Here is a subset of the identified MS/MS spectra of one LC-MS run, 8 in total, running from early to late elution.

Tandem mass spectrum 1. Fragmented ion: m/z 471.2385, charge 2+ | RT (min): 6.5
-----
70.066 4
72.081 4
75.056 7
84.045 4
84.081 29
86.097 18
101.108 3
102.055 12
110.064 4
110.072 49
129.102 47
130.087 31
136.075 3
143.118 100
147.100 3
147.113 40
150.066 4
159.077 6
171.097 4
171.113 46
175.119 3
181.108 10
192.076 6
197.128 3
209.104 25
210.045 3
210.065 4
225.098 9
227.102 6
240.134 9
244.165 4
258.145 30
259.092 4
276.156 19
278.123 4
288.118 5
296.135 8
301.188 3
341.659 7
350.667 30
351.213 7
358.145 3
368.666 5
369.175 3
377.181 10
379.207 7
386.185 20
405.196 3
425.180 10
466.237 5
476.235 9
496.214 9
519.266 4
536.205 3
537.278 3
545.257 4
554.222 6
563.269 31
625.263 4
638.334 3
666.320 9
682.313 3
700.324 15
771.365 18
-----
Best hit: GIAHSAEEK [99%]
Molecular formula: C39H64N12O15
Matched intensity: 86%
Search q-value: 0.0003
Order not fixed by the main ion series: G1-I2
Peak annotations:
-----
70.066 4 <none>
72.081 4 <none>
75.056 7 <none>
84.045 4 <imm E-H2O>
84.081 29 <imm K-NH3>
86.097 18 <imm L/I>
101.108 3 <imm K>
102.055 12 <imm E>
110.064 4 <none>
110.072 49 <imm H>
129.102 47 <y1-H2O>
130.087 31 <y1-NH3>
136.075 3 <none>
143.118 100 <a2>
147.100 3 <none>
147.113 40 <y1>
150.066 4 <none>
159.077 6 <SA internal>
171.097 4 <none>
171.113 46 <b2>
175.119 3 <none>
181.108 10 <AH-CO internal>
192.076 6 <none>
197.128 3 <none>
209.104 25 <AH internal>
210.045 3 <none>
210.065 4 <none>
225.098 9 <HS internal>
227.102 6 <none>
240.134 9 <none>
244.165 4 <none>
258.145 30 <y2-H2O>
259.092 4 <EE internal>
276.156 19 <y2>
278.123 4 <AHS-H2O internal>
288.118 5 <SAE internal>
296.135 8 <AHS internal>
301.188 3 <none>
341.659 7 <y6-H2O++>
350.667 30 <y6++>
351.213 7 <a4>
358.145 3 <none>
368.666 5 <none>
369.175 3 <none>
377.181 10 <y7-H2O++>
379.207 7 <b4>
386.185 20 <y7++>
405.196 3 <y3>
425.180 10 <HSAE internal>
466.237 5 <b5>
476.235 9 <y4>
496.214 9 <none>
519.266 4 <b6-H2O>
536.205 3 <none>
537.278 3 <b6>
545.257 4 <y5-H2O>
554.222 6 <none>
563.269 31 <y5>
625.263 4 <none>
638.334 3 <none>
666.320 9 <b7>
682.313 3 <y6-H2O>
700.324 15 <y6>
771.365 18 <y7>
-----

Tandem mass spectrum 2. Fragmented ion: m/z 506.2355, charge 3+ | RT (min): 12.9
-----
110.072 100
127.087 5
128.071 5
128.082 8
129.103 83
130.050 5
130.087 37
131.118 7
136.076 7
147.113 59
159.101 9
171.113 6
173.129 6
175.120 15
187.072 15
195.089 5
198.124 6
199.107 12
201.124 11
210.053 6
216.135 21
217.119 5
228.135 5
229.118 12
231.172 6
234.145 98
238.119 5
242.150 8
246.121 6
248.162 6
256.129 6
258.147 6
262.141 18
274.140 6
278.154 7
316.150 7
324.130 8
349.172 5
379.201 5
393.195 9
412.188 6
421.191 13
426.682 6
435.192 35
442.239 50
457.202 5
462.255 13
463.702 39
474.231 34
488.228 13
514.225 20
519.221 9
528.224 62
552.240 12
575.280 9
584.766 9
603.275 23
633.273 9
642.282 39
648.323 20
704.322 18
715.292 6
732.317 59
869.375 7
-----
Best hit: RTTDEEHGELDSK [99%]
Molecular formula: C60H97N19O27
Matched intensity: 75%
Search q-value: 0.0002
Order not fixed by the main ion series: R1-D4
Peak annotations:
-----
110.072 100 <imm H>
127.087 5 <none>
128.071 5 <none>
128.082 8 <none>
129.103 83 <y1-H2O>
130.050 5 <none>
130.087 37 <y1-NH3>
131.118 7 <none>
136.076 7 <none>
147.113 59 <y1>
159.101 9 <none>
171.113 6 <none>
173.129 6 <none>
175.120 15 <none>
187.072 15 <GE internal>
195.089 5 <HG internal>
198.124 6 <none>
199.107 12 <none>
201.124 11 <LD-CO internal>
210.053 6 <none>
216.135 21 <y2-H2O>
217.119 5 <y2-NH3>
228.135 5 <none>
229.118 12 <LD internal>
231.172 6 <none>
234.145 98 <y2>
238.119 5 <none>
242.150 8 <none>
246.121 6 <none>
248.162 6 <none>
256.129 6 <none>
258.147 6 <none>
262.141 18 <none>
274.140 6 <none>
278.154 7 <none>
316.150 7 <y6-NH3++>
324.130 8 <EHG internal>
349.172 5 <y3>
379.201 5 <none>
393.195 9 <y7++>
412.188 6 <none>
421.191 13 <none>
426.682 6 <b7-NH3++>
435.192 35 <b7++>
442.239 50 <none>
457.202 5 <b4-NH3>
462.255 13 <y4>
463.702 39 <b8++>
474.231 34 <b4>
488.228 13 <none>
514.225 20 <none>
519.221 9 <b9-H2O++>
528.224 62 <b9++>
552.240 12 <none>
575.280 9 <a5>
584.766 9 <b10++>
603.275 23 <b5>
633.273 9 <b11-H2O++>
642.282 39 <b11++>
648.323 20 <y6>
704.322 18 <a6>
715.292 6 <b6-NH3>
732.317 59 <b6>
869.375 7 <b7>
-----

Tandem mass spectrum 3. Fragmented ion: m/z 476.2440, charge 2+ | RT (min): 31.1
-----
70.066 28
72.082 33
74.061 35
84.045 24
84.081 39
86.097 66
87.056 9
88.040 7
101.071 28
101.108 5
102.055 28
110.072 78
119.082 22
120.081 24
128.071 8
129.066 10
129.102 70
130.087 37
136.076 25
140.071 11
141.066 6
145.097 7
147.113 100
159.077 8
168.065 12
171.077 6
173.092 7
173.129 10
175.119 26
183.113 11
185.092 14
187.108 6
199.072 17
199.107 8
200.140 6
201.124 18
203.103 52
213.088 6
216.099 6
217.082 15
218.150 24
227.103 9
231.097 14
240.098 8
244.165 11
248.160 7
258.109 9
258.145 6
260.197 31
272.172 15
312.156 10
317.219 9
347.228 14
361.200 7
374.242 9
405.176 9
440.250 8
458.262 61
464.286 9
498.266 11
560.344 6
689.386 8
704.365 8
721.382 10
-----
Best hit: TEQEFVAK [99%]
Molecular formula: C42H66N10O15
Matched intensity: 48%
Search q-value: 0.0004
Order not fixed by the main ion series: T1-E2, Q3-E4
Peak annotations:
-----
70.066 28 <none>
72.082 33 <imm V>
74.061 35 <a1>
84.045 24 <imm E-H2O>
84.081 39 <imm K-NH3>
86.097 66 <none>
87.056 9 <none>
88.040 7 <none>
101.071 28 <imm Q>
101.108 5 <imm K>
102.055 28 <imm E>
110.072 78 <none>
119.082 22 <none>
120.081 24 <imm F>
128.071 8 <none>
129.066 10 <none>
129.102 70 <y1-H2O>
130.087 37 <y1-NH3>
136.076 25 <none>
140.071 11 <none>
141.066 6 <none>
145.097 7 <none>
147.113 100 <y1>
159.077 8 <none>
168.065 12 <none>
171.077 6 <none>
173.092 7 <none>
173.129 10 <none>
175.119 26 <none>
183.113 11 <none>
185.092 14 <none>
187.108 6 <none>
199.072 17 <none>
199.107 8 <none>
200.140 6 <y2-H2O>
201.124 18 <y2-NH3>
203.103 52 <a2>
213.088 6 <b2-H2O>
216.099 6 <none>
217.082 15 <none>
218.150 24 <y2>
227.103 9 <none>
231.097 14 <b2>
240.098 8 <none>
244.165 11 <none>
248.160 7 <none>
258.109 9 <none>
258.145 6 <none>
260.197 31 <none>
272.172 15 <none>
312.156 10 <none>
317.219 9 <y3>
347.228 14 <none>
361.200 7 <y6++>
374.242 9 <none>
405.176 9 <QEF internal>
440.250 8 <none>
458.262 61 <none>
464.286 9 <y4>
498.266 11 <none>
560.344 6 <none>
689.386 8 <none>
704.365 8 <y6-NH3>
721.382 10 <y6>
-----

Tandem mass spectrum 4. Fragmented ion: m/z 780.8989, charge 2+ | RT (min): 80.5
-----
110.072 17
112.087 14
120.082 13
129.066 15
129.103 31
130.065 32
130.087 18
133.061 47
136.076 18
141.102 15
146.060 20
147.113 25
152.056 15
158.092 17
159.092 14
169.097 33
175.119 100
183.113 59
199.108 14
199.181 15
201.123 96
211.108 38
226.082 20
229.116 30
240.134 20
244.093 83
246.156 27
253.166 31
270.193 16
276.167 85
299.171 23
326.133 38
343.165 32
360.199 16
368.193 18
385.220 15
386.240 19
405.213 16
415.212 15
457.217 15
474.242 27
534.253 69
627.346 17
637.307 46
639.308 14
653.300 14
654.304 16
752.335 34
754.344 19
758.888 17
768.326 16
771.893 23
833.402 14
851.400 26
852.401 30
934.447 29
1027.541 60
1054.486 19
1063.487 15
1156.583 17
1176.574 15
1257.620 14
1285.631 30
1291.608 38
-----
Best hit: IRDLETALDEETR [99%]
Molecular formula: C64H109N19O26
Matched intensity: 35%
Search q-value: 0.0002
Order not fixed by the main ion series: I1-R2, A7-D9
Peak annotations:
-----
110.072 17 <none>
112.087 14 <imm R-NH3>
120.082 13 <none>
129.066 15 <none>
129.103 31 <none>
130.065 32 <none>
130.087 18 <none>
133.061 47 <none>
136.076 18 <none>
141.102 15 <none>
146.060 20 <none>
147.113 25 <none>
152.056 15 <none>
158.092 17 <y1-NH3>
159.092 14 <none>
169.097 33 <none>
175.119 100 <y1>
183.113 59 <none>
199.108 14 <none>
199.181 15 <none>
201.123 96 <none>
211.108 38 <none>
226.082 20 <none>
229.116 30 <none>
240.134 20 <none>
244.093 83 <none>
246.156 27 <none>
253.166 31 <b2-NH3>
270.193 16 <b2>
276.167 85 <y2>
299.171 23 <none>
326.133 38 <none>
343.165 32 <none>
360.199 16 <none>
368.193 18 <b3-NH3>
385.220 15 <b3>
386.240 19 <none>
405.213 16 <y3>
415.212 15 <none>
457.217 15 <none>
474.242 27 <none>
534.253 69 <y4>
627.346 17 <b5>
637.307 46 <none>
639.308 14 <none>
653.300 14 <none>
654.304 16 <none>
752.335 34 <none>
754.344 19 <none>
758.888 17 <none>
768.326 16 <none>
771.893 23 <precursor-H2O++>
833.402 14 <y7>
851.400 26 <none>
852.401 30 <none>
934.447 29 <y8>
1027.541 60 <b9>
1054.486 19 <none>
1063.487 15 <y9>
1156.583 17 <b10>
1176.574 15 <y10>
1257.620 14 <none>
1285.631 30 <b11>
1291.608 38 <y11>
-----

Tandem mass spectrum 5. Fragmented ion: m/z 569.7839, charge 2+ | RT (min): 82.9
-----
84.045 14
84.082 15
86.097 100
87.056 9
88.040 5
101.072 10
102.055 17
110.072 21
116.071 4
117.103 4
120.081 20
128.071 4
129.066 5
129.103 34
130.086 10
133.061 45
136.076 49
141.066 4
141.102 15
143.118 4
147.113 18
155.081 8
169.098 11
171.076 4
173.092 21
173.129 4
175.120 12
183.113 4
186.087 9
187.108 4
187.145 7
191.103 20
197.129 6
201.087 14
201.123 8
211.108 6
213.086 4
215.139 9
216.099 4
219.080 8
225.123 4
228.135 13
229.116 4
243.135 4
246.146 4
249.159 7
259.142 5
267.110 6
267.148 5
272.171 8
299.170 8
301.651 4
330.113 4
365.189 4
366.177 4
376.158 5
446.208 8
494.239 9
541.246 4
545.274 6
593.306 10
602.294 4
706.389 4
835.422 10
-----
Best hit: VQAM(ox)VGQYLN [99%]
Molecular formula: C49H79N13O16S
Matched intensity: 39%
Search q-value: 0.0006
Order not fixed by the main ion series: V1-Q2, Q7-Y8
Peak annotations:
-----
84.045 14 <imm Q-NH3>
84.082 15 <none>
86.097 100 <imm L/I>
87.056 9 <imm N>
88.040 5 <none>
101.072 10 <imm Q>
102.055 17 <none>
110.072 21 <none>
116.071 4 <none>
117.103 4 <none>
120.081 20 <none>
128.071 4 <none>
129.066 5 <none>
129.103 34 <none>
130.086 10 <none>
133.061 45 <y1>
136.076 49 <imm Y>
141.066 4 <none>
141.102 15 <none>
143.118 4 <none>
147.113 18 <none>
155.081 8 <none>
169.098 11 <none>
171.076 4 <none>
173.092 21 <none>
173.129 4 <none>
175.120 12 <none>
183.113 4 <none>
186.087 9 <none>
187.108 4 <none>
187.145 7 <none>
191.103 20 <none>
197.129 6 <none>
201.087 14 <none>
201.123 8 <none>
211.108 6 <b2-NH3>
213.086 4 <none>
215.139 9 <none>
216.099 4 <none>
219.080 8 <none>
225.123 4 <none>
228.135 13 <b2>
229.116 4 <y2-NH3>
243.135 4 <none>
246.146 4 <y2>
249.159 7 <none>
259.142 5 <none>
267.110 6 <none>
267.148 5 <none>
272.171 8 <none>
299.170 8 <b3>
301.651 4 <none>
330.113 4 <none>
365.189 4 <none>
366.177 4 <none>
376.158 5 <none>
446.208 8 <b4>
494.239 9 <none>
541.246 4 <none>
545.274 6 <b5>
593.306 10 <none>
602.294 4 <b6>
706.389 4 <none>
835.422 10 <none>
-----

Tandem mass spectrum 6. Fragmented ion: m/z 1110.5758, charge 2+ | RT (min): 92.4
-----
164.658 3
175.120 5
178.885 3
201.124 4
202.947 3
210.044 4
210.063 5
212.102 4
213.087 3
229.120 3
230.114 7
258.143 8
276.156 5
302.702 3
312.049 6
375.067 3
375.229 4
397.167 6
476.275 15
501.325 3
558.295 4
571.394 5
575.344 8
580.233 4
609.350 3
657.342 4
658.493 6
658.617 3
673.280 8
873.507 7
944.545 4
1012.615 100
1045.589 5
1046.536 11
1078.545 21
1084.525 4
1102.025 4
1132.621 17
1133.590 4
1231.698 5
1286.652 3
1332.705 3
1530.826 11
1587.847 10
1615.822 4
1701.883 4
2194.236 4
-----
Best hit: QTTTSNGPTTVSTAAQVVTVEK [99%]
Molecular formula: C92H158N26O37
Matched intensity: 38%
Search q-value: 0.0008
Order not fixed by the main ion series: T3-S5, P8-T10, A15-V17, E21-K22
Peak annotations:
-----
164.658 3 <none>
175.120 5 <none>
178.885 3 <none>
201.124 4 <none>
202.947 3 <none>
210.044 4 <none>
210.063 5 <none>
212.102 4 <b2-H2O>
213.087 3 <b2-NH3>
229.120 3 <none>
230.114 7 <b2>
258.143 8 <y2-H2O>
276.156 5 <y2>
302.702 3 <none>
312.049 6 <none>
375.067 3 <none>
375.229 4 <y3>
397.167 6 <none>
476.275 15 <y4>
501.325 3 <none>
558.295 4 <y11-NH3++>
571.394 5 <none>
575.344 8 <y5>
580.233 4 <none>
609.350 3 <none>
657.342 4 <none>
658.493 6 <none>
658.617 3 <none>
673.280 8 <b7-NH3>
873.507 7 <y8>
944.545 4 <y9>
1012.615 100 <none>
1045.589 5 <y10>
1046.536 11 <y21++>
1078.545 21 <none>
1084.525 4 <none>
1102.025 4 <none>
1132.621 17 <y11>
1133.590 4 <none>
1231.698 5 <y12>
1286.652 3 <none>
1332.705 3 <none>
1530.826 11 <y15>
1587.847 10 <y16>
1615.822 4 <none>
1701.883 4 <y17>
2194.236 4 <none>
-----

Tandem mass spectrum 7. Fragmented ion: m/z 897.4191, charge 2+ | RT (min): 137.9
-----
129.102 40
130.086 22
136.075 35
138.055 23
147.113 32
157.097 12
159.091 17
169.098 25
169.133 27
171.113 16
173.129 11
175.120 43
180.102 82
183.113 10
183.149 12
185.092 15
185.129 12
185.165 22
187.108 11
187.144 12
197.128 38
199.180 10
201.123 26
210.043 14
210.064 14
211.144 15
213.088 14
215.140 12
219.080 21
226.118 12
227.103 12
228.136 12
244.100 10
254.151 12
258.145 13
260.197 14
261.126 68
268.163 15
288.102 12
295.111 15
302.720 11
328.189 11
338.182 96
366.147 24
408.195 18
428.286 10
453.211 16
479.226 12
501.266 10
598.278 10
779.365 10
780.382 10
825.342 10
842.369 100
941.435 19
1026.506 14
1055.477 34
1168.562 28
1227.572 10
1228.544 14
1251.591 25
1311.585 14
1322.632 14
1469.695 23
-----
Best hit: IM(ox)FAM(ox)LNVPYEDYR [99%]
Molecular formula: C81H120N18O24S2
Matched intensity: 43%
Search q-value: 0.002
Order not fixed by the main ion series: I1-M2, A4-M5, P9-E11
Peak annotations:
-----
129.102 40 <none>
130.086 22 <none>
136.075 35 <imm Y>
138.055 23 <none>
147.113 32 <none>
157.097 12 <none>
159.091 17 <none>
169.098 25 <none>
169.133 27 <none>
171.113 16 <none>
173.129 11 <none>
175.120 43 <y1>
180.102 82 <none>
183.113 10 <none>
183.149 12 <none>
185.092 15 <none>
185.129 12 <none>
185.165 22 <none>
187.108 11 <none>
187.144 12 <none>
197.128 38 <b2-CH4SO>
199.180 10 <none>
201.123 26 <none>
210.043 14 <none>
210.064 14 <none>
211.144 15 <none>
213.088 14 <none>
215.140 12 <none>
219.080 21 <none>
226.118 12 <none>
227.103 12 <none>
228.136 12 <none>
244.100 10 <none>
254.151 12 <none>
258.145 13 <none>
260.197 14 <none>
261.126 68 <b2>
268.163 15 <none>
288.102 12 <none>
295.111 15 <none>
302.720 11 <none>
328.189 11 <none>
338.182 96 <y2>
366.147 24 <M(ox)FA internal>
408.195 18 <b3>
428.286 10 <none>
453.211 16 <y3>
479.226 12 <none>
501.266 10 <none>
598.278 10 <none>
779.365 10 <none>
780.382 10 <none>
825.342 10 <y6-NH3>
842.369 100 <y6>
941.435 19 <y7>
1026.506 14 <none>
1055.477 34 <y8>
1168.562 28 <y9>
1227.572 10 <none>
1228.544 14 <none>
1251.591 25 <y10-CH4SO>
1311.585 14 <none>
1322.632 14 <y11-CH4SO>
1469.695 23 <y12-CH4SO>
-----

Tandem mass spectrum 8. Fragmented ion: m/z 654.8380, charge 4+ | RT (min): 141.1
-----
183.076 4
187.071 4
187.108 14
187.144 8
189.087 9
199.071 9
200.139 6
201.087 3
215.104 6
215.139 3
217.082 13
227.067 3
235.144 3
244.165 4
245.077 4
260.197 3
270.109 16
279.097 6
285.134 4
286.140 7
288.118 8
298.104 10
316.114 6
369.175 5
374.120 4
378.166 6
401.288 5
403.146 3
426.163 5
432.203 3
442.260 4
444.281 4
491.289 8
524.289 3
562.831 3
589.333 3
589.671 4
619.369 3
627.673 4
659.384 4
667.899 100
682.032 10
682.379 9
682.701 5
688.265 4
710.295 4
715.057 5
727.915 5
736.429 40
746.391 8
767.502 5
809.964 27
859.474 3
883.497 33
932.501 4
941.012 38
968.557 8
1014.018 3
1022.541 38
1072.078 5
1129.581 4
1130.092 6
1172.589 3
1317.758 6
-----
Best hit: ASEADVYDFFHPIRPNQVELLR [99%]
Molecular formula: C119H178N32O35
Matched intensity: 83%
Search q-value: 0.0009
Order not fixed by the main ion series: A1-E3, P15-E19, L20-R22
Peak annotations:
-----
183.076 4 <EA-H2O internal>
187.071 4 <AD internal>
187.108 14 <DV-CO internal>
187.144 8 <none>
189.087 9 <SE-CO internal>
199.071 9 <SE-H2O internal>
200.139 6 <none>
201.087 3 <EA internal>
215.104 6 <DV internal>
215.139 3 <none>
217.082 13 <SE internal>
227.067 3 <none>
235.144 3 <none>
244.165 4 <none>
245.077 4 <none>
260.197 3 <none>
270.109 16 <b3-H2O>
279.097 6 <YD internal>
285.134 4 <FH internal>
286.140 7 <ADV internal>
288.118 8 <b3>
298.104 10 <EAD-H2O internal>
316.114 6 <EAD internal>
369.175 5 <none>
374.120 4 <none>
378.166 6 <DVY internal>
401.288 5 <y3>
403.146 3 <SEAD internal>
426.163 5 <YDF internal>
432.203 3 <FFH internal>
442.260 4 <none>
444.281 4 <none>
491.289 8 <y12+++>
524.289 3 <none>
562.831 3 <y9++>
589.333 3 <y14+++>
589.671 4 <y14+++ isotope>
619.369 3 <y10++>
627.673 4 <y15+++>
659.384 4 <y11-NH3++>
667.899 100 <y11++>
682.032 10 <y16+++>
682.379 9 <none>
682.701 5 <none>
688.265 4 <none>
710.295 4 <none>
715.057 5 <y17+++>
727.915 5 <y12-NH3++>
736.429 40 <y12++>
746.391 8 <none>
767.502 5 <none>
809.964 27 <y13++>
859.474 3 <none>
883.497 33 <y14++>
932.501 4 <y15-NH3++>
941.012 38 <y15++>
968.557 8 <y8>
1014.018 3 <none>
1022.541 38 <y16++>
1072.078 5 <y17++>
1129.581 4 <y18++>
1130.092 6 <y18++ isotope>
1172.589 3 <none>
1317.758 6 <y11-NH3>
-----

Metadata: The study covers Caenorhabditis elegans and Homo sapiens. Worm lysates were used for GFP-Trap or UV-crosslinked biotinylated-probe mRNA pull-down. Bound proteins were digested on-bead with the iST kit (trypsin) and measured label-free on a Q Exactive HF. Enzyme: trypsin. The instrument in this experiment was Q Exactive HF; ions were fragmented by HCD.